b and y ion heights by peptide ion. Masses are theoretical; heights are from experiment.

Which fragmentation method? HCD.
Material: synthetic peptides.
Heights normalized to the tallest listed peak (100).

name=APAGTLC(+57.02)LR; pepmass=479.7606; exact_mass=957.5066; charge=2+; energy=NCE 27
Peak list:
• 887.4767 <3> (y8+)
• 790.4240 <46> (y7+)
• 719.3868 <31> (y6+)
• 662.3654 <6> (y5+)
• 561.3177 <8> (y4+)
• 448.2337 <5> (y3+)
• 444.2420 <100> (y8++)
• 398.2034 <1> (b5+)
• 297.1557 <2> (b4+)
• 240.1343 <7> (b3+)
• 175.1190 <2> (y1+)
• 169.0972 <24> (b2+)

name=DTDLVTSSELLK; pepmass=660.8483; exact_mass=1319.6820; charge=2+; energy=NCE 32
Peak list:
• 1104.6146 <12> (y10+)
• 989.5878 <12> (y9+)
• 876.5037 <53> (y8+)
• 777.4352 <93> (y7+)
• 676.3876 <19> (y6+)
• 589.3555 <9> (y5+)
• 544.2613 <11> (b5+)
• 502.3235 <5> (y4+)
• 445.1929 <33> (b4+)
• 373.2809 <9> (y3+)
• 332.1089 <100> (b3+)
• 260.1969 <11> (y2+)
• 217.0819 <26> (b2+)
• 147.1128 <26> (y1+)

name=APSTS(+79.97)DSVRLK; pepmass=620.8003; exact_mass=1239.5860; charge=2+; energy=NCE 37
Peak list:
• 1072.5034 <20> (y9+)
• 884.4237 <13> (y7+)
• 717.4254 <54> (y6+)
• 602.3984 <100> (y5+)
• 585.2817 <30> (y10++)
• 515.3664 <15> (y4+)
• 416.2980 <28> (y3+)
• 260.1969 <12> (y2+)
• 256.1292 <29> (b3+)
• 169.0972 <79> (b2+)
• 147.1128 <37> (y1+)

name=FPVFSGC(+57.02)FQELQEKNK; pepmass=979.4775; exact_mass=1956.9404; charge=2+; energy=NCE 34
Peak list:
• 1713.8265 <7> (y14+)
• 1697.7992 <2> (b14+)
• 1614.7581 <23> (y13+)
• 1467.6897 <26> (y12+)
• 1380.6576 <19> (y11+)
• 1323.6361 <8> (y10+)
• 1312.6030 <3> (b11+)
• 1199.5190 <6> (b10+)
• 1163.6055 <12> (y9+)
• 1070.4764 <4> (b9+)
• 1016.5371 <8> (y8+)
• 942.4178 <3> (b8+)
• 906.4247 <11> (b15++)
• 905.9432 <10> (y15++)
• 888.4785 <16> (y7+)
• 857.4169 <2> (y14++)
• 807.8827 <12> (y13++)
• 795.3494 <9> (b7+)
• 759.4359 <23> (y6+)
• 734.3484 <6> (y12++)
• 690.8325 <4> (y11++)
• 662.3217 <2> (y10++)
• 646.3519 <19> (y5+)
• 578.2973 <5> (b5+)
• 518.2933 <23> (y4+)
• 491.2653 <16> (b4+)
• 389.2507 <21> (y3+)
• 344.1969 <63> (b3+)
• 261.1557 <37> (y2+)
• 245.1284 <100> (b2+)
• 147.1128 <5> (y1+)

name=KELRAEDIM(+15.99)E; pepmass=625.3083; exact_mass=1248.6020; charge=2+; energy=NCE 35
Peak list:
• 1121.5143 <7> (y9+)
• 1102.5562 <3> (b9+)
• 992.4717 <7> (y8+)
• 955.5208 <37> (b8+)
• 879.3876 <2> (y7+)
• 842.4366 <100> (b7+)
• 727.4097 <10> (b6+)
• 598.3671 <3> (b5+)
• 551.7817 <19> (b9++)
• 527.3300 <7> (b4+)
• 478.2640 <34> (b8++)
• 421.7220 <64> (b7++)
• 408.1799 <8> (y3+)
• 371.2289 <2> (b3+)
• 364.2085 <3> (b6++)
• 295.0958 <61> (y2+)
• 258.1448 <3> (b2+)
• 148.0604 <19> (y1+)

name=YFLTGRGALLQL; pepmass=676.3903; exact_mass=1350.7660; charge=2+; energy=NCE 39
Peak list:
• 1220.6786 <7> (b11+)
• 1188.7100 <16> (y11+)
• 1092.6200 <38> (b10+)
• 1041.6415 <95> (y10+)
• 979.5359 <93> (b9+)
• 928.5574 <93> (y9+)
• 866.4519 <41> (b8+)
• 827.5098 <31> (y8+)
• 795.4148 <7> (b7+)
• 738.3933 <16> (b6+)
• 525.2708 <4> (b4+)
• 433.7296 <2> (b8++)
• 424.2231 <8> (b3+)
• 398.2110 <2> (b7++)
• 373.2445 <3> (y3+)
• 311.1390 <100> (b2+)
• 260.1605 <27> (y2+)
• 132.1019 <38> (y1+)

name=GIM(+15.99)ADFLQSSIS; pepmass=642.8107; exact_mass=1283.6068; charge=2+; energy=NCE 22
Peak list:
• 1066.4874 <100> (b10+)
• 979.4553 <37> (b9+)
• 892.4233 <71> (b8+)
• 764.3647 <82> (b7+)
• 651.2807 <69> (b6+)
• 634.3406 <33> (y6+)
• 521.2566 <43> (y5+)
• 504.2122 <55> (b5+)
• 393.1980 <37> (y4+)
• 389.1853 <20> (b4+)
• 318.1482 <55> (b3+)
• 219.1339 <55> (y2+)
• 171.1128 <18> (b2+)
• 106.0499 <8> (y1+)

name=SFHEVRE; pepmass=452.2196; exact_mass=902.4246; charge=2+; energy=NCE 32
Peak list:
• 669.3315 <57> (y5+)
• 532.2725 <66> (y4+)
• 501.2092 <5> (b4+)
• 408.7036 <10> (y6++)
• 403.2299 <35> (y3+)
• 378.6930 <3> (b6++)
• 372.1666 <8> (b3+)
• 335.1694 <100> (y5++)
• 304.1616 <5> (y2+)
• 148.0604 <3> (y1+)

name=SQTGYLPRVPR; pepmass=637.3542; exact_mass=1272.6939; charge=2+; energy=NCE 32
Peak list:
• 1099.5895 <12> (b10+)
• 1058.6106 <24> (y9+)
• 1002.5367 <17> (b9+)
• 957.5629 <15> (y8+)
• 903.4683 <15> (b8+)
• 900.5414 <6> (y7+)
• 737.4781 <11> (y6+)
• 650.3144 <6> (b6+)
• 624.3940 <35> (y5+)
• 593.8382 <15> (y10++)
• 537.2303 <15> (b5+)
• 529.8089 <28> (y9++)
• 479.2851 <16> (y8++)
• 450.7743 <6> (y7++)
• 374.1670 <9> (b4+)
• 371.2401 <15> (y3+)
• 369.2427 <8> (y6++)
• 317.1456 <18> (b3+)
• 312.7007 <19> (y5++)
• 272.1717 <40> (y2+)
• 216.0979 <100> (b2+)
• 175.1190 <39> (y1+)

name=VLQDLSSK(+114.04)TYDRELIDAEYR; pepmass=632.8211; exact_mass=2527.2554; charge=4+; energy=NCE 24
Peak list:
• 1094.5294 <14> (y17++)
• 1037.0160 <8> (y16++)
• 980.4739 <25> (y15++)
• 938.4942 <3> (b15++)
• 936.9579 <10> (y14++)
• 893.4420 <8> (y13++)
• 881.9521 <10> (b14++)
• 825.4101 <6> (b13++)
• 810.4030 <48> (y19+++)
• 772.7083 <100> (y18+++)
• 772.3730 <48> (y12++)
• 766.3730 <12> (y6+)
• 760.8888 <2> (b12++)
• 730.0221 <24> (y17+++)
• 721.8492 <24> (y11++)
• 691.6797 <11> (y16+++)
• 664.3409 <2> (b16+++)
• 656.3614 <2> (b6+)
• 653.9850 <14> (y15+++)
• 653.2889 <36> (y5+)
• 640.3175 <10> (y10++)
• 624.9744 <15> (y14+++)
• 595.9637 <7> (y13+++)
• 582.8040 <3> (y9++)
• 569.3293 <3> (b5+)
• 538.2620 <15> (y4+)
• 467.2249 <6> (y3+)
• 456.2453 <5> (b4+)
• 383.6901 <3> (y6++)
• 341.2183 <6> (b3+)
• 338.1823 <10> (y2+)
• 327.1481 <3> (y5++)
• 213.1598 <39> (b2+)
• 175.1190 <3> (y1+)

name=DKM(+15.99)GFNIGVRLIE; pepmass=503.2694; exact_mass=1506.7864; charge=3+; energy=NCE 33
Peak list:
• 913.5466 <2> (y8+)
• 799.5036 <8> (y7+)
• 709.2974 <25> (b6+)
• 686.4196 <100> (y6+)
• 629.3981 <16> (y5+)
• 624.3319 <5> (b11++)
• 595.2545 <7> (b5+)
• 567.7899 <7> (b10++)
• 530.3297 <10> (y4+)
• 448.1860 <3> (b4+)
• 411.6944 <2> (b7++)
• 391.1646 <3> (b3+)
• 355.1523 <4> (b6++)
• 261.1445 <3> (y2+)
• 244.1292 <8> (b2+)
• 148.0604 <26> (y1+)